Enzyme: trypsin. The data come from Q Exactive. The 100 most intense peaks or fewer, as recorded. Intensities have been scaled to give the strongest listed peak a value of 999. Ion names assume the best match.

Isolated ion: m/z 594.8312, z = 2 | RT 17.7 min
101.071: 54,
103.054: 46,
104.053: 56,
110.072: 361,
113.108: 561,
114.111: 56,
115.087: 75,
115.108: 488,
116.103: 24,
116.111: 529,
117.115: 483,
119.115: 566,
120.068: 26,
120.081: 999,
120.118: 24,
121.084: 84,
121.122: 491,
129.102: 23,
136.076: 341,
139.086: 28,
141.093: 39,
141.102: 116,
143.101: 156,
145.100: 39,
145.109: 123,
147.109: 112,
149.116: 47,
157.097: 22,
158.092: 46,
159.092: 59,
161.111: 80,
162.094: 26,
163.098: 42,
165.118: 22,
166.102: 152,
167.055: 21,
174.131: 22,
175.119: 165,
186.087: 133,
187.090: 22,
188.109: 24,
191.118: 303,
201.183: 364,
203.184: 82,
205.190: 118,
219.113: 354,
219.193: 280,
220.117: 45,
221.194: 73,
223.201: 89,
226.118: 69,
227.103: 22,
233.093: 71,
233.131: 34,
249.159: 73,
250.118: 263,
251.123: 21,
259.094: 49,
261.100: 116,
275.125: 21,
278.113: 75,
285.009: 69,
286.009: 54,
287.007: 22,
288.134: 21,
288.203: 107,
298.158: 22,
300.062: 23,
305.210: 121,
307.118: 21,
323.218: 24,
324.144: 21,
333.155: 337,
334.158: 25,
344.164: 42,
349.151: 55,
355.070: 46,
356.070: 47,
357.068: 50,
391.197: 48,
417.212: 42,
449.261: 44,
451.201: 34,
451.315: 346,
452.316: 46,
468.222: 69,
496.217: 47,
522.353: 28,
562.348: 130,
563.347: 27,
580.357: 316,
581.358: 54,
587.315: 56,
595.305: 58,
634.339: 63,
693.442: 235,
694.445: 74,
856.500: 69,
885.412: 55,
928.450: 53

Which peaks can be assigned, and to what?
y1 at 451.32 | y2 at 580.36 | y3 at 693.44 | y4 at 856.50 | b2 at 219.11 | b3 at 333.16 | b4 at 496.22 | y2-18 at 562.35 | a2 at 191.12 | a4 at 468.22 | int. ANY at 349.15 | int. NYI at 391.20 | imm(Y) at 136.08 | cleaved tag at 305.21 | reporter at 113.11 | reporter at 114.11 | reporter at 115.11 | reporter at 116.10 | reporter at 116.11 | reporter at 117.12 | reporter at 119.12 | reporter at 120.12 | reporter at 121.12 | b2+i at 220.12 | b3+i at 334.16 | y1+i at 452.32 | y2-18+i at 563.35 | y2+i at 581.36 | y3+i at 694.45

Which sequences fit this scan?
FANYIEK(itraq8)
Confidence: 95%